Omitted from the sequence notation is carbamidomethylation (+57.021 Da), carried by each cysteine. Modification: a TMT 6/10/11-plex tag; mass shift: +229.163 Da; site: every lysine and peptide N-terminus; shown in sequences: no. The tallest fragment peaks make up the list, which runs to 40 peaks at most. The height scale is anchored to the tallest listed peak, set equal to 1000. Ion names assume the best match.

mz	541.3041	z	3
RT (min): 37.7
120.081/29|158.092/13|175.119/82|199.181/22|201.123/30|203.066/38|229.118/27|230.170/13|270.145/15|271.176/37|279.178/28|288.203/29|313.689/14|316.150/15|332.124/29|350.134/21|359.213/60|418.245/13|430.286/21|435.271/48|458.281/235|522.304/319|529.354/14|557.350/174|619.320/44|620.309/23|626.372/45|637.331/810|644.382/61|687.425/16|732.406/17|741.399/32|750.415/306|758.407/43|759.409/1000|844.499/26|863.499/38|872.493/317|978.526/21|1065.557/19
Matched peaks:
mz,ion
175.119,y1 +R
288.203,y2 +L
435.271,y3 +F
522.304,y4 +S
637.331,y5 +D
750.415,y6 +I
863.499,y7 +L
978.526,y8 +D
1065.557,y9 +S
359.213,b1 +E
458.281,b2 +V
557.350,b3 +V
644.382,b4 +S
759.409,b5 +D
872.493,b6 +L
158.092,y1-NH3
271.176,y2-NH3
418.245,y3-NH3
619.320,y5-H2O
620.309,y5-NH3
732.406,y6-H2O
626.372,b4-H2O
741.399,b5-H2O
430.286,a2
529.354,a3
844.499,a6
201.123,DL-CO internal
203.066,SD internal
229.118,DL internal
316.150,SDL internal
332.124,DSF-H2O internal
350.134,DSF internal
120.081,immonium F
230.170,whole tag
Call: EVVSDLIDSFLR, confident, 99%
Chemical formula: C70[13C]4H121N16[15N]O23 | Matched intensity: 97% | Backbone bonds with an ion: 11 of 11 | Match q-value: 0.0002 | From protein: A-kinase anchor protein 3 (AKAP3, O75969) | Residues: 328-339 | Protein's organism: Homo sapiens | Observed mass: 1620.890 Da | Order not shown by the fragments: none

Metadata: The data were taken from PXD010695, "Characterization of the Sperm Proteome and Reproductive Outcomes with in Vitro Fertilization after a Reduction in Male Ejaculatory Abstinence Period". The sample was taken from Homo sapiens. The sample: material: sperm from semen; clinical group: normal. Peptides were generated by digestion with trypsin. These are HCD spectra acquired on Orbitrap Fusion.